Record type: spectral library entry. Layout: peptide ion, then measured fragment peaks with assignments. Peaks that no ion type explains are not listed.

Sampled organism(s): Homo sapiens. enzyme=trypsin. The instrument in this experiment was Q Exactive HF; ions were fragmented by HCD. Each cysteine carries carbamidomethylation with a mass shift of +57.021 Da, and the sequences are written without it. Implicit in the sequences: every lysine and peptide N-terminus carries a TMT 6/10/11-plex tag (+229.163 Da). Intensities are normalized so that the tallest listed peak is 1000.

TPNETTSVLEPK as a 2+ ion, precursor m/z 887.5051
1. (212.103, 86) internal-PN
2. (230.170, 1000) cleaved tag
3. (303.223, 220) a1+
4. (331.217, 272) b1+
5. (341.145, 112) internal-PNE
6. (376.276, 305) y1+
7. (442.194, 41) internal-PNET
8. (473.328, 793) y2+
9. (542.313, 31) b3+
10. (584.360, 104) y3-H2O+
11. (602.371, 45) y3+
12. (643.360, 41) a4+
13. (671.357, 54) b4+
14. (715.454, 88) y4+
15. (772.402, 55) b5+
16. (845.455, 40) a6+
17. (873.448, 34) b6+
18. (901.557, 36) y6+
19. (942.474, 55) b7-H2O+
20. (960.482, 76) b7+
21. (1031.556, 42) a8+
22. (1059.552, 74) b8+
23. (1301.676, 29) b10+
24. (1302.672, 34) b10+ 13C
25. (1443.787, 30) y11+
Posterior probability: 99%

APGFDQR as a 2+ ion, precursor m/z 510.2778
1. (112.087, 73) immonium R-NH3
2. (120.081, 163) immonium F
3. (155.081, 122) internal-PG
4. (157.108, 55) y1-H2O+
5. (158.092, 106) y1-NH3+
6. (175.119, 311) y1+
7. (230.170, 835) cleaved tag
8. (244.093, 31) internal-DQ
9. (273.212, 350) a1+
10. (285.167, 96) y2-H2O+
11. (286.151, 232) y2-NH3+
12. (301.207, 379) b1+
13. (302.150, 84) internal-PGF
14. (303.177, 1000) y2+
15. (417.177, 182) internal-PGFD
16. (427.287, 26) a3+
17. (455.281, 172) b3+
18. (574.355, 93) a4+
19. (602.350, 76) b4+
20. (622.294, 22) y5+
21. (702.321, 35) y6-NH3+
22. (717.377, 168) b5+
23. (719.346, 120) y6+
Posterior probability: 99%